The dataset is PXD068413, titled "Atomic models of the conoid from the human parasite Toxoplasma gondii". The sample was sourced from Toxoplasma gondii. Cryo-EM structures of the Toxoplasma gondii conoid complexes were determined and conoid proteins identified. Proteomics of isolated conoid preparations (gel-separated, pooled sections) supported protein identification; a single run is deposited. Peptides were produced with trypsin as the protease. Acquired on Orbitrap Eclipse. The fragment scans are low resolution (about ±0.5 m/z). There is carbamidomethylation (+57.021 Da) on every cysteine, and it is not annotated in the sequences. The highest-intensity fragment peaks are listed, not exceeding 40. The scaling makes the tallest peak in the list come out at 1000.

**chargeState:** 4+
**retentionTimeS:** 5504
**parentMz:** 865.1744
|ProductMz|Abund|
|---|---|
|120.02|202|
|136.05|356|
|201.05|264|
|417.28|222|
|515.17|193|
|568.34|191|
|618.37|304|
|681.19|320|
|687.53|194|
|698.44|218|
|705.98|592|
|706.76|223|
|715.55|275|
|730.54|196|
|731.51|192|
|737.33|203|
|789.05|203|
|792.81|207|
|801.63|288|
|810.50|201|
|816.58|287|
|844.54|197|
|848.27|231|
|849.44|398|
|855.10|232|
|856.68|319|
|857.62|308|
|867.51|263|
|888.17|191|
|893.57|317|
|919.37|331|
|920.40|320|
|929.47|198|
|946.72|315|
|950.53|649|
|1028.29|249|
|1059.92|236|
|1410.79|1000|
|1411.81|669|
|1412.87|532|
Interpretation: SKWVEGEIVQAM(+15.99)AYDNPIPGFDTYNTINLR
Match probability: 90%
PTMs: oxidation on M12; Monoisotopic mass: 3456.6660 Da; Error: +0.7 ppm; Matched intensity: 37%; Bonds covered: 7 of 29; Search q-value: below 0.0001; From protein: Alpha-1,4 glucan phosphorylase (TGME49_310670, S8EYF4); Protein positions: 262-291; Protein's organism: Toxoplasma gondii; Order taken from the database: S1-G6, V9-N16, P17-I18, P19-T23, N25-R30
Peak annotations: 730.54 = y6; 893.57 = y7; 1410.79 = y12; 705.98 = y12++; 687.53 = b6; 816.58 = b7; 929.47 = b8; 919.37 = b16++; 515.17 = b9++ or y4; 120.02 = immonium F; 136.05 = immonium Y; 1411.81 = y12 M+1